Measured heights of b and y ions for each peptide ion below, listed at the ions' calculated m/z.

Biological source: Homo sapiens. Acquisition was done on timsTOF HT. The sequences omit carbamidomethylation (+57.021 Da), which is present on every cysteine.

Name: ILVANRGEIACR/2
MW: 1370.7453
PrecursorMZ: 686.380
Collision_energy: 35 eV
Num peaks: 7
227.175 872 b2+
326.244 411 b3+
406.187 645 y3+
519.271 517 y4+
648.313 376 y5+
853.489 999 b8+
1197.641 298 b11+

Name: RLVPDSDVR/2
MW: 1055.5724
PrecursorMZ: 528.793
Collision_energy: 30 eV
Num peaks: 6
274.187 999 y2+
476.246 505 y4+
581.341 242 b5+
688.326 415 y6+
783.400 479 b7+
900.479 221 y8+

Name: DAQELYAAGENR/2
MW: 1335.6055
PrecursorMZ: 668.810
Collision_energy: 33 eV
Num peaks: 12
315.130 457 b3+
444.173 590 b4+
475.226 509 y4+
546.263 419 y5+
557.257 319 b5+
617.300 238 y6+
780.363 476 y7+
791.357 366 b7+
862.394 295 b8+
893.448 999 y8+
1022.490 614 y9+
1150.549 385 y10+